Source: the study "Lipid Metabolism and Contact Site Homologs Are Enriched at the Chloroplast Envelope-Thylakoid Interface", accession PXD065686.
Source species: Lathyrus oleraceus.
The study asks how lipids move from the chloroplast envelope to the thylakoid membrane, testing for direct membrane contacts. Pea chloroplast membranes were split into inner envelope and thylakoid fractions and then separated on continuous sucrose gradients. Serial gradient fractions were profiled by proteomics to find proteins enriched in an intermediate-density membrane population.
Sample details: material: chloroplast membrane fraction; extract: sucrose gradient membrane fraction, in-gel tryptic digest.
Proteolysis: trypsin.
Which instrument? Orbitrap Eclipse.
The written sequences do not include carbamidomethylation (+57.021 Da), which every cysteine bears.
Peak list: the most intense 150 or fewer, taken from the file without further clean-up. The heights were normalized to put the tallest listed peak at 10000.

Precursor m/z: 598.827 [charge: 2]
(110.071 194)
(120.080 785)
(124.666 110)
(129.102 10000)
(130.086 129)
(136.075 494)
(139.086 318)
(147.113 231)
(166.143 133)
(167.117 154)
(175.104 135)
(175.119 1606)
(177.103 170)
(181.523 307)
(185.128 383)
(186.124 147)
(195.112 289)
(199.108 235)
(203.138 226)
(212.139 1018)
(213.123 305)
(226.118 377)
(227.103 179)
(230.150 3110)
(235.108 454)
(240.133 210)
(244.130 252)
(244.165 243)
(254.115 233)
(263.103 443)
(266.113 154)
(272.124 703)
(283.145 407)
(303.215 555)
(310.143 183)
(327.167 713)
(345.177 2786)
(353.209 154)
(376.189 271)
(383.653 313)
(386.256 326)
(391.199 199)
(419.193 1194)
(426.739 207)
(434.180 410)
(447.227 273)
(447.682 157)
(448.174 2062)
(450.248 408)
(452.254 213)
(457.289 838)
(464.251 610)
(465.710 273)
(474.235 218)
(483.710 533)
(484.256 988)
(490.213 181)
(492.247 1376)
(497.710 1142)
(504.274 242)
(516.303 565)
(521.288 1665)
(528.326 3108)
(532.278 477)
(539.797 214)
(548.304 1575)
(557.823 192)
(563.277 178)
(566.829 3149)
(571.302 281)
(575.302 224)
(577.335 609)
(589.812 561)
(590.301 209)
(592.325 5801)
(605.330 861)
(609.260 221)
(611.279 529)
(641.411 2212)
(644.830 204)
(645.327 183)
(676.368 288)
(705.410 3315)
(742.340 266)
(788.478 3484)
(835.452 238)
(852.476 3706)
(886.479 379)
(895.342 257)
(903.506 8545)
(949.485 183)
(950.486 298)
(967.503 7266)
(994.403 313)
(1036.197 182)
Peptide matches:
#1 TKDFIAAM[Oxidation]KR: confident, 99%
Modified residues: oxidation on M8 | Formula: C52H89N15O15S | Intensity explained: 70% | Species: Pisum sativum
Fragment annotation:
m/z 175.119: y1
m/z 303.215: y2
m/z 450.248: y3
m/z 521.288: y4
m/z 592.325: y5
m/z 705.410: y6
m/z 353.209: y6++
m/z 852.476: y7
m/z 426.739: y7++
m/z 967.503: y8
m/z 484.256: y8++
m/z 548.304: y9++
m/z 230.150: b2
m/z 345.177: b3
m/z 492.247: b4
m/z 605.330: b5
m/z 676.368: b6
m/z 457.289: y4-CH4SO
m/z 528.326: y5-CH4SO
m/z 575.302: y5-NH3
m/z 641.411: y6-CH4SO
m/z 788.478: y7-CH4SO
m/z 835.452: y7-NH3
m/z 903.506: y8-CH4SO
m/z 949.485: y8-H2O
m/z 950.486: y8-NH3
m/z 452.254: y8-CH4SO++
m/z 516.303: y9-CH4SO++
m/z 212.139: b2-H2O
m/z 213.123: b2-NH3
m/z 327.167: b3-H2O
m/z 474.235: b4-H2O
m/z 464.251: a4
m/z 577.335: a5
m/z 566.829: precursor-CH4SO++
m/z 185.128: internal IA
m/z 235.108: internal DF-CO
m/z 244.130: internal KD
m/z 263.103: internal DF
m/z 376.189: internal DFI
m/z 391.199: internal KDF
m/z 447.227: internal DFIA
m/z 120.080: immonium F